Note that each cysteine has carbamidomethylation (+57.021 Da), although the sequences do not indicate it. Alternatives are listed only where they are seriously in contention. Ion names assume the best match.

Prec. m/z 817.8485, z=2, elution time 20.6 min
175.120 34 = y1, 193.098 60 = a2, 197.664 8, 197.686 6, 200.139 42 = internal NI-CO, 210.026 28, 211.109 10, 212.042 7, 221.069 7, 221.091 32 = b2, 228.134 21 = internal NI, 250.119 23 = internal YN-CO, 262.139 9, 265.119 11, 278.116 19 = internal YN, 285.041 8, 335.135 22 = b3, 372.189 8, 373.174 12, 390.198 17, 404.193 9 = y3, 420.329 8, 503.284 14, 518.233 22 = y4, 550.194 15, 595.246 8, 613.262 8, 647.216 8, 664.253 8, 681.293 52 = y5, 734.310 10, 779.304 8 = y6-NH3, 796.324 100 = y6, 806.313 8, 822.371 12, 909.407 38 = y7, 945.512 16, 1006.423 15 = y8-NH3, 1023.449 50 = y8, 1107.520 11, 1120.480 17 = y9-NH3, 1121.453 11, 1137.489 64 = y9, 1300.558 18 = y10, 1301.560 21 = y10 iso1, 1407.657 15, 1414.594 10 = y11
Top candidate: GYNYNNIDYNNDR, probability 99%
PTMs: none
Elemental formula: C69H95N21O26
Monoisotopic mass: 1633.6757 Da
Mass error: +4.1 ppm
Bonds covered: 10 of 12
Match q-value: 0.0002
Neutral mass: 1633.682 Da

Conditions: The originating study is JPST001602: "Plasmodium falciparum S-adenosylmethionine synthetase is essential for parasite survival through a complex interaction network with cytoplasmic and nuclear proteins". The sample: organism: Plasmodium falciparum; strain: NF54; extract: streptavidin pull-down of biotinylated proteins; method: nanoLC-MS/MS Orbitrap Exploris 480 DDA positive mode. The proteins were cleaved with trypsin. Tandem mass spectra were obtained by HCD.